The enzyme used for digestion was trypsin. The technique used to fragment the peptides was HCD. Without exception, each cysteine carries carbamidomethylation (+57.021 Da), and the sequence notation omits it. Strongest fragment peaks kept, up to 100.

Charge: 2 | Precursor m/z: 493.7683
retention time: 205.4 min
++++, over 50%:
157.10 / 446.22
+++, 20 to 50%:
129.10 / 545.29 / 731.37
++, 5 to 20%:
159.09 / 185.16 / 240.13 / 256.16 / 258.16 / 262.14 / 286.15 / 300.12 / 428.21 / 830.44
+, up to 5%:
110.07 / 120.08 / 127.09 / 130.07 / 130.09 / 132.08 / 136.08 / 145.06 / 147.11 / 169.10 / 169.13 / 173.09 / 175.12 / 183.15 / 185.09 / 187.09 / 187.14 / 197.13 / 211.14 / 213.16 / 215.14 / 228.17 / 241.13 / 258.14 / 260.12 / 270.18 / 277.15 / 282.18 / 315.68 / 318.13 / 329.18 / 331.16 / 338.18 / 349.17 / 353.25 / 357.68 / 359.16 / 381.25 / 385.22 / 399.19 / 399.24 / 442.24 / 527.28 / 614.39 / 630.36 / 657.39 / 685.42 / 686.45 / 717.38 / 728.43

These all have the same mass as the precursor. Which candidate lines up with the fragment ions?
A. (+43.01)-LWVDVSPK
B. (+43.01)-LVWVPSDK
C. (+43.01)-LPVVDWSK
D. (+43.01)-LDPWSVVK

Answer: B
Counting the matched b and y ions gives 5 for A, 10 for B, 3 for C and 3 for D.

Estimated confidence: 99%
Annotated peaks:
- 446.22: y4
- 157.10: b1
- 129.10: a1
- 731.37: y6
- 545.29: y5
- 159.09: imm(W)
- 256.16: b2
- 286.15: int. VW
- 830.44: y7
- 428.21: y4-H2O
- 258.16: int. VW-CO
- 300.12: int. PSD
- 262.14: y2
- 147.11: y1
- 349.17: y3
- 357.68: y6-NH3^2+
- 442.24: b3
- 228.17: a2
- 527.28: y5-H2O
- 130.09: y1-NH3
- 385.22: int. VWV
- 169.13: int. VP-CO
- 185.09: int. PS
- 331.16: y3-H2O
- 197.13: int. VP
- 399.19: int. VPSD